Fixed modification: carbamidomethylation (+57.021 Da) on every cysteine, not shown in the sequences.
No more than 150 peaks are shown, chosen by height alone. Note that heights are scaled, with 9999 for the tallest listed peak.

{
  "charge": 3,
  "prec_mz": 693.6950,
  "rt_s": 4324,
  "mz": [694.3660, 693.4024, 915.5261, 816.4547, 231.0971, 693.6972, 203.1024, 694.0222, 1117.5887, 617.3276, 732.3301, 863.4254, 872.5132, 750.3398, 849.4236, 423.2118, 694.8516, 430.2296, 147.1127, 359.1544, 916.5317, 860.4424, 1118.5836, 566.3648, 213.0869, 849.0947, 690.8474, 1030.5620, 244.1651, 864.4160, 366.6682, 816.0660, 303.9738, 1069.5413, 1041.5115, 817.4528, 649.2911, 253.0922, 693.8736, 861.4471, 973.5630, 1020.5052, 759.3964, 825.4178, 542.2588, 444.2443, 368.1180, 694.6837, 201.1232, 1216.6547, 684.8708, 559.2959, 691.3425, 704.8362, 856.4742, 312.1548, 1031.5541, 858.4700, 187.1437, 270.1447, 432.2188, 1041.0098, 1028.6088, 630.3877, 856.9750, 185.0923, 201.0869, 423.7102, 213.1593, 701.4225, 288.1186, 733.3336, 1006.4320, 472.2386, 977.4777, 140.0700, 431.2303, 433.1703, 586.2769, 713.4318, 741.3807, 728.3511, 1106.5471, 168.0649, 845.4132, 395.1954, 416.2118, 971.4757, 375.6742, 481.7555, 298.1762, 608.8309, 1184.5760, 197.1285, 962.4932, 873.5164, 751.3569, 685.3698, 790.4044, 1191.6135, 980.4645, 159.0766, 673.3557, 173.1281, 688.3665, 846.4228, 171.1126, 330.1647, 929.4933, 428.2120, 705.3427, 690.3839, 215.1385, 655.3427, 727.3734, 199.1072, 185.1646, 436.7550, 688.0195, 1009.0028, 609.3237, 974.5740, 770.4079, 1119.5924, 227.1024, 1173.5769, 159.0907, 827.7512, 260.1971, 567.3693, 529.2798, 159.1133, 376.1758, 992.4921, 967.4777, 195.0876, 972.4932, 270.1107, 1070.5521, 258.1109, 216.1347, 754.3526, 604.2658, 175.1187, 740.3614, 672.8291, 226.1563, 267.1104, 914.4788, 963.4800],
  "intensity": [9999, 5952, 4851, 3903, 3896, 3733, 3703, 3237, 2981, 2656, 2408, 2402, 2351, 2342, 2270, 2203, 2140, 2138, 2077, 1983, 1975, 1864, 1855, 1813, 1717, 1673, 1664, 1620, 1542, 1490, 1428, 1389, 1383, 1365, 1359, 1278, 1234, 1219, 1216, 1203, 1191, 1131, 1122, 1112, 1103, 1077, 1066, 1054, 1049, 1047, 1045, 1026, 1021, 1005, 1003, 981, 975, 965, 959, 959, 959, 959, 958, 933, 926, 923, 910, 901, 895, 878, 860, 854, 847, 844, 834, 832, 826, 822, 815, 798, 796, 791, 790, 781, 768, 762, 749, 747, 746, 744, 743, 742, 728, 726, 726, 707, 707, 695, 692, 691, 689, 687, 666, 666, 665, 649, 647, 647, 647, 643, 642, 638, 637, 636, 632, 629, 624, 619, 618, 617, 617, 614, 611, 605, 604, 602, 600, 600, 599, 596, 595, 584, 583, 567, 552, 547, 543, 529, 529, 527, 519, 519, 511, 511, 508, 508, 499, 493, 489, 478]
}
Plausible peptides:
1. HDDPALTLVSGLTSNKPADK	0.99
Intensity explained: 28%
Backbone bonds with an ion: 12 of 19
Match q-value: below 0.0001
Protein: Pyridoxal-dependent decarboxylase domain-containing protein 1 (PDXDC1, A7MBC2)
Organism: Bos taurus
Stretches of unproven order: H1-D2, P4-L6, S14-K16, P17-D19
Identified fragments: y1 = 147.1127, y4 = 430.2296, y7 = 759.3964, y8 = 860.4424, y10 = 1030.5620, y11 = 1117.5887, y11++ = 559.2959, y12 = 1216.6547, y12++ = 608.8309, y17++ = 856.4742, b2 = 253.0922, b3 = 368.1180, b6 = 649.2911, b7 = 750.3398, b7++ = 375.6742, b8 = 863.4254, b8++ = 432.2188, b9 = 962.4932, b9++ = 481.7555, b11 = 1106.5471, b16++ = 825.4178, y6-NH3 = 655.3427, y7-H2O = 741.3807, b7-H2O = 732.3301, b7-H2O++ = 366.6682, b8-H2O = 845.4132, b8-H2O++ = 423.2118, precursor-NH3+++ = 688.0195, precursor+++ = 693.6972, LTSN internal = 416.2118, b7++ iso1 = 376.1758, b8-H2O++ iso1 = 423.7102, y4 iso1 = 431.2303, b7-H2O iso1 = 733.3336, b8-H2O iso1 = 846.4228, y17++ iso1 = 856.9750, y8 iso1 = 861.4471, y11 iso1 = 1118.5836, y11 iso2 = 1119.5924

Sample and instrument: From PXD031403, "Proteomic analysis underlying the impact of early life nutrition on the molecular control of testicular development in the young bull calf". Taxon: Bos taurus. Recorded for this sample: material: testes parenchyma. The protease here was trypsin. The fragmentation method was HCD, and the measurements were made on Q Exactive.